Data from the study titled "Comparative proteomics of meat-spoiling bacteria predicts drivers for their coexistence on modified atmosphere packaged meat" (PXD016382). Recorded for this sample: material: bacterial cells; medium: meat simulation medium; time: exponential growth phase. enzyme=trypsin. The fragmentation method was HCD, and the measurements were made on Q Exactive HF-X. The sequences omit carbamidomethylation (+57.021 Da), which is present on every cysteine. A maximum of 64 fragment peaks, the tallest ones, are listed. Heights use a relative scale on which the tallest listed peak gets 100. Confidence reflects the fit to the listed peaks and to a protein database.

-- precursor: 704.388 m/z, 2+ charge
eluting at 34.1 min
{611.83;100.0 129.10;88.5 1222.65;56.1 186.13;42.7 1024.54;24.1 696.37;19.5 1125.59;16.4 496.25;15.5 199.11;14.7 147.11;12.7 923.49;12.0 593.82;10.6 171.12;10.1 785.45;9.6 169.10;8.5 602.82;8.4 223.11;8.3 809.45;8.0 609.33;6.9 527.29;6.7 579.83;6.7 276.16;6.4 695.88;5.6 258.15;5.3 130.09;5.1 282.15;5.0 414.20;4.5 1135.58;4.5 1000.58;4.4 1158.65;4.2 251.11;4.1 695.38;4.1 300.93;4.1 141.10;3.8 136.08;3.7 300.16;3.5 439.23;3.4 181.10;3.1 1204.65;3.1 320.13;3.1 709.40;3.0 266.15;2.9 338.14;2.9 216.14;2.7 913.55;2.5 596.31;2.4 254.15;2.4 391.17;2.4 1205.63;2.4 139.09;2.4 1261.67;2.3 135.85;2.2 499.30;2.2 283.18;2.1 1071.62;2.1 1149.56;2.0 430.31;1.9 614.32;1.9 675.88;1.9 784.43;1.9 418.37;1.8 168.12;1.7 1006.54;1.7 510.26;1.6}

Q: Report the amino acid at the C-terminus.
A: K (lysine).

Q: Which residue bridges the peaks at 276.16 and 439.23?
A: The step is 163.07; tyrosine (Y) has residue mass 163.06 and matches it.

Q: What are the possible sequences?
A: GKPTTNLSIGYEK
Confidence in the match: firm

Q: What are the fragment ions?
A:
147.11 → y1
276.16 → y2
439.23 → y3
496.25 → y4
609.33 → y5
696.37 → y6
809.45 → y7
923.49 → y8
1024.54 → y9
1125.59 → y10
1222.65 → y11
611.83 → y11^2+
675.88 → y12^2+
186.13 → b2
283.18 → b3
1261.67 → b12
129.10 → y1-18
130.09 → y1-17
258.15 → y2-18
1006.54 → y9-18
1204.65 → y11-18
1205.63 → y11-17
602.82 → y11-18^2+
168.12 → b2-18
169.10 → b2-17
266.15 → b3-17
695.38 → precursor-18^2+
695.88 → precursor-17^2+
171.12 → IG internal
181.10 → PT-18 internal
199.11 → PT internal
282.15 → PTT-18 internal
300.16 → PTT internal
414.20 → PTTN internal
527.29 → PTTNL internal
614.32 → PTTNLS internal
136.08 → Imm-Y
Apparently also in the isolation window: SYSASKPEELGIK (2+), giving b2 251.11, b3 338.14, y4 430.31, y7 785.45, y8 913.55, y9 1000.58, y10 1071.62, b11 1149.56, y11 1158.65